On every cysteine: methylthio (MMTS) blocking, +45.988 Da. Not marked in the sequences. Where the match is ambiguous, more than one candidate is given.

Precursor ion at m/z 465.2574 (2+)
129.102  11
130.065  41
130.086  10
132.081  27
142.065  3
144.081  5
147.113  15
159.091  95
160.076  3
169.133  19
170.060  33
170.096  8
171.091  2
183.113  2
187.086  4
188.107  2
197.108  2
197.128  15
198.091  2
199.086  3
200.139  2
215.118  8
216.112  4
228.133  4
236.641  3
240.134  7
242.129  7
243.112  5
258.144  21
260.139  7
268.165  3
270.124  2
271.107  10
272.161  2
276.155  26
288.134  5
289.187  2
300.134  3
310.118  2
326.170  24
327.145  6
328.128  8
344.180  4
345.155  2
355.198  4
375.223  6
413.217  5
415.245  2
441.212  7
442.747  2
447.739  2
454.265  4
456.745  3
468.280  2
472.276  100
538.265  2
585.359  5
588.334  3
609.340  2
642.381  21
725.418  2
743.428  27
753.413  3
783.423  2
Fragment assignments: 147.11: y1 | 276.16: y2 | 375.22: y3 | 472.28: y4 | 236.64: y4^2 | 585.36: y5 | 642.38: y6 | 743.43: y7 | 288.13: b2 | 345.16: b3 | 129.10: y1-H2O | 130.09: y1-NH3 | 258.14: y2-H2O | 454.27: y4-H2O | 725.42: y7-H2O | 270.12: b2-H2O | 327.15: b3-H2O | 260.14: a2 | 456.75: p-NH3^2 | 169.13: PV-CO internal | 197.13: PV internal | 268.17: GIP internal | 272.16: TGI internal | 326.17: PVE internal | 159.09: imm. W
Rank 1: WTGIPVEK 99%
Calculated mass: 928.5018 Da; Precursor mass error: -1.7 ppm; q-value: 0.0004; Neutral mass: 928.500 Da; Termini: one end was not made by the enzyme; Residues whose order the peaks leave open: none

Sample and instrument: Sample: Marchantia polymorpha. Enzymatic digestion was performed using trypsin. Instrument: Orbitrap Exploris 480, HCD.